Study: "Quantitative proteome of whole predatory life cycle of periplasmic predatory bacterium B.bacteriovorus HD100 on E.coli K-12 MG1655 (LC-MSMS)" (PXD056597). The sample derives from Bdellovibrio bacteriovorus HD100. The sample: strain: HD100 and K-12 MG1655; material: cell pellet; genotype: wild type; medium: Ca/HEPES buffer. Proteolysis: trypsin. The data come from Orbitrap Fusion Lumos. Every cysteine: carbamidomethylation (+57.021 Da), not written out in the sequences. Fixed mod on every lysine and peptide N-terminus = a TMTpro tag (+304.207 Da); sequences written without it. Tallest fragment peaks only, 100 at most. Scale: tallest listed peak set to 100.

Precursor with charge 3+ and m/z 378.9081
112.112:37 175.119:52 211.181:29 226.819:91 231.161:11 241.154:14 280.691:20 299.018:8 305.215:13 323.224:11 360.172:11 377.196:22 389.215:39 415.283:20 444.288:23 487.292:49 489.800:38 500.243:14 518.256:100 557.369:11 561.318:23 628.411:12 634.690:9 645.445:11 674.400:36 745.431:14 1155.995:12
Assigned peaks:
| m/z | ion |
|---|---|
| 175.119 | y1 +R |
| 377.196 | y3 +AM |
| 561.318 | y5 +AL |
| 674.400 | y6 +L |
| 231.161 | b1(2+) +R |
| 645.445 | b3 +LA |
| 323.224 | b3(2+) |
| 415.283 | b5(2+) +LA |
| 360.172 | y3-NH3 |
| 557.369 | b2-NH3 |
| 628.411 | b3-NH3 |
| 305.215 | cleaved tag |
Assignment: RLALAMR (prob. 99%)
PTMs: only the fixed ones
Backbone bonds with an ion: 6 of 6
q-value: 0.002
Protein match: Small ribosomal subunit protein uS7 (rpsG, Q6MJ12)
Location: 97-103
Organism: Bdellovibrio bacteriovorus